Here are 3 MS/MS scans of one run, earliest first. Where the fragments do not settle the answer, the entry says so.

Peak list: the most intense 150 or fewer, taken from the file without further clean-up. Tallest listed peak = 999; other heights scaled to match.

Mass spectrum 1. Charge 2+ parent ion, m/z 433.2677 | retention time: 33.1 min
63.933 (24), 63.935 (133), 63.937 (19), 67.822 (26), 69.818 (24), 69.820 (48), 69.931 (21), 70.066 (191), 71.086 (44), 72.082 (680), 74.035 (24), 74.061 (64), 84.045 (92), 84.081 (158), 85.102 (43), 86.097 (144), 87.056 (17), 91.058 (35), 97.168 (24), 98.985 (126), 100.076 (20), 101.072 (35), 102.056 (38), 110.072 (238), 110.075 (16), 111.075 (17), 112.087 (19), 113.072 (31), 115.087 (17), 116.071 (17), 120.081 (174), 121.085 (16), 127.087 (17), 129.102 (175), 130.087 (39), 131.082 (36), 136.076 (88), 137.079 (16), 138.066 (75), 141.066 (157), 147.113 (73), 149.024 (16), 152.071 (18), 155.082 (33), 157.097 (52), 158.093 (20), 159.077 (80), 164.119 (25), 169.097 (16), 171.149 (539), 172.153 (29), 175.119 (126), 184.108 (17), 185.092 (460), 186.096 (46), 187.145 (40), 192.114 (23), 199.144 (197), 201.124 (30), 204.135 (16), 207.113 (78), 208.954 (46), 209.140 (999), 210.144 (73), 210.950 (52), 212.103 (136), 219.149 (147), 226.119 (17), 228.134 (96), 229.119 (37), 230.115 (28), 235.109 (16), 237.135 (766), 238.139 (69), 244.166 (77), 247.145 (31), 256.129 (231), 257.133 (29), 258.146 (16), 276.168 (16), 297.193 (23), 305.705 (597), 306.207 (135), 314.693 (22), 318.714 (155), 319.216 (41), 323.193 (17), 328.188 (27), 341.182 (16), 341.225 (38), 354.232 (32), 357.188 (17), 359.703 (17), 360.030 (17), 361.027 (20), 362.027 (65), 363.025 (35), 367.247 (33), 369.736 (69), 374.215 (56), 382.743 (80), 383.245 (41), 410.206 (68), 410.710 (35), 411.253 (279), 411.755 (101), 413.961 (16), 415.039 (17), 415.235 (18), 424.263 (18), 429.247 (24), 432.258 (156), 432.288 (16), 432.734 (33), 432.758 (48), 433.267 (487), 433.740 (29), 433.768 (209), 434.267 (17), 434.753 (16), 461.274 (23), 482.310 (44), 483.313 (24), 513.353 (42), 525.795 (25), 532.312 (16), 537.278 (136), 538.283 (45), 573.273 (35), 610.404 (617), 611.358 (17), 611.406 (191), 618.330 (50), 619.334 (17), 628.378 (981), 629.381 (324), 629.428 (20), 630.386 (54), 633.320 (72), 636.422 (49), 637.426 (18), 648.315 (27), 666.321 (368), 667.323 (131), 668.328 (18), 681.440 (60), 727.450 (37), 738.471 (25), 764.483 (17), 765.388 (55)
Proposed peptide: SPAVVHKK, toss-up
Fragment assignments:
- 72.082: immonium V
- 610.404: y5
- 305.705: y5++
- 433.267: precursor++
- 185.092: b2
- 110.072: immonium H
- 256.129: b3
- 433.768: precursor++ isotope
- 611.406: y5 isotope
- 70.066: immonium P
- 129.102: y1-H2O
- 84.081: immonium K-NH3
- 306.207: y5++ isotope
- 228.134: a3
- 147.113: y1
- 681.440: y6
- 157.097: a2
- 186.096: b2 isotope
- 130.087: y1-NH3
- 341.225: y6++
- 257.133: b3 isotope
- 297.193: y5-NH3++
- 424.263: precursor-H2O++
- 111.075: immonium H isotope
- 434.267: precursor++ 2nd isotope

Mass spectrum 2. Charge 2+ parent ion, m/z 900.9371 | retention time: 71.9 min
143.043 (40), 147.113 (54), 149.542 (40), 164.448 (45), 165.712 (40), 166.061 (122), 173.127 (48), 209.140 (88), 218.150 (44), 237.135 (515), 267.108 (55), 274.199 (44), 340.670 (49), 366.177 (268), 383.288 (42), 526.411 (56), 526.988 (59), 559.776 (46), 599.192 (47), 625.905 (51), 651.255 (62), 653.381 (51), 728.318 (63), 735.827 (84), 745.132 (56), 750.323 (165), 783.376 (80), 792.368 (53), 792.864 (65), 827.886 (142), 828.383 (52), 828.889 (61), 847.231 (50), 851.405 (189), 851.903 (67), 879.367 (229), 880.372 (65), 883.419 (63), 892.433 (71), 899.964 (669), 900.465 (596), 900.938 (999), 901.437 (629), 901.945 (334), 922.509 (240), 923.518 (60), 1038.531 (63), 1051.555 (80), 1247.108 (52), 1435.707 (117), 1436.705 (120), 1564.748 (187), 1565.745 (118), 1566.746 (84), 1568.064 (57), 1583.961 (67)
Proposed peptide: VHEGC(+125.05)VEPATHNALAK, near certain
Bond coverage: 9 of 15
Fragment assignments:
- 900.938: precursor++
- 901.437: precursor++ isotope
- 237.135: b2
- 901.945: precursor++ 2nd isotope
- 366.177: b3
- 922.509: y9
- 879.367: b7
- 851.405: y15++
- 1564.748: y14
- 750.323: b6
- 827.886: b15++
- 1436.705: y13 isotope
- 1565.745: y14 isotope
- 1435.707: y13
- 209.140: a2
- 735.827: b13++
- 1566.746: y14 2nd isotope
- 1051.555: y10
- 892.433: precursor-NH3++
- 851.903: y15++ isotope
- 880.372: b7 isotope
- 792.864: b14++ isotope
- 651.255: b5
- 828.889: b15++ 2nd isotope
- 923.518: y9 isotope
- 267.108: internal HE
- 147.113: y1
- 792.368: b14++
- 828.383: b15++ isotope
- 218.150: y2

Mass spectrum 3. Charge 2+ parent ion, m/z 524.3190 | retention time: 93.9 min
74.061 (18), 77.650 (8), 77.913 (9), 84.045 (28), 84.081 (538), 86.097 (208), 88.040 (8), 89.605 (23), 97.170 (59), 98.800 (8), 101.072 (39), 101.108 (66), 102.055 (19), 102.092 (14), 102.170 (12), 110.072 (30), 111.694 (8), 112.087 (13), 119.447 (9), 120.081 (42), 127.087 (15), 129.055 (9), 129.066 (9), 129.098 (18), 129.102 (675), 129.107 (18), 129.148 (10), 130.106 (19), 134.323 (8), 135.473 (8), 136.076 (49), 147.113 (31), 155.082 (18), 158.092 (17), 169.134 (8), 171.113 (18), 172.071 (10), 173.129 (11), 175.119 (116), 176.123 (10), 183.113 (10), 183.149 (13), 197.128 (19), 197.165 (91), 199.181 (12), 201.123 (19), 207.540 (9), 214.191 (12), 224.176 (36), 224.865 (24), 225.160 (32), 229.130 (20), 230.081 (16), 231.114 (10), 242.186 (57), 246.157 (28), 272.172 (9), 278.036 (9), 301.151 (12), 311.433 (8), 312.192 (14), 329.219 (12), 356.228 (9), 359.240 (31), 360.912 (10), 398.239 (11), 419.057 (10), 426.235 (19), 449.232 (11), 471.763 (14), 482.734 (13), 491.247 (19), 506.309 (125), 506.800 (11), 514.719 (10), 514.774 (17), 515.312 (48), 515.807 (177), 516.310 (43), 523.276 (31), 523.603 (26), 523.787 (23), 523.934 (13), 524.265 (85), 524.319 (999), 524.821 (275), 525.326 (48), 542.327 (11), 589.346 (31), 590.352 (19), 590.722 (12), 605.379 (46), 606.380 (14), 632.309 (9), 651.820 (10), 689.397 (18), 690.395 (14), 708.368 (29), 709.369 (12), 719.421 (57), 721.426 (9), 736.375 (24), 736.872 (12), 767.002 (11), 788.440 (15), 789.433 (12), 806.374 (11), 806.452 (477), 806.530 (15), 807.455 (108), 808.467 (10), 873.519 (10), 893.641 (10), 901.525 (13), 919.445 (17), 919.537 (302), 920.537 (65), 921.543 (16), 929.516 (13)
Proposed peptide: KLSNVFLAR, near certain
Bond coverage: 8 of 8
Fragment assignments:
- 524.319: precursor++
- 84.081: immonium K-NH3
- 806.452: y7
- 919.537: y8
- 524.821: precursor++ isotope
- 86.097: immonium L/I
- 515.807: precursor-NH3++
- 506.309: y4
- 175.119: y1
- 807.455: y7 isotope
- 101.108: a1
- 920.537: y8 isotope
- 242.186: b2
- 719.421: y6
- 525.326: precursor++ 2nd isotope
- 515.312: precursor-H2O++
- 605.379: y5
- 516.310: precursor-NH3++ isotope
- 120.081: immonium F
- 224.176: b2-H2O
- 225.160: b2-NH3
- 359.240: y3
- 246.157: y2
- 229.130: y2-NH3
- 201.123: internal LS
- 426.235: b4-NH3
- 689.397: b6
- 158.092: y1-NH3
- 921.543: y8 2nd isotope
- 788.440: y7-H2O
- 312.192: b3-NH3
- 690.395: b6 isotope
- 606.380: y5 isotope
- 901.525: y8-H2O
- 112.087: immonium R-NH3
- 789.433: y7-NH3
- 329.219: b3
- 301.151: internal SNV
- 214.191: a2
- 173.129: internal LS-CO
- 542.327: b5
- 183.113: internal LS-H2O
- 176.123: y1 isotope
- 873.519: b8

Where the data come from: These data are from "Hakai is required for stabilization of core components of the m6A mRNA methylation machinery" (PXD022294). Sample species: Drosophila melanogaster. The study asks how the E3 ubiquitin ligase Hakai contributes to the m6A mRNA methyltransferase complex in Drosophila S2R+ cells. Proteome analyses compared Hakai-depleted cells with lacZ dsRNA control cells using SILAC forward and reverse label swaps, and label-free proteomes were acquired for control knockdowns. The sample: strain: S2R+; material: cells; genotype: control knockdown (lacZ dsRNA). Cleaved with trypsin. MS/MS on Q Exactive Plus, fragmentation by HCD.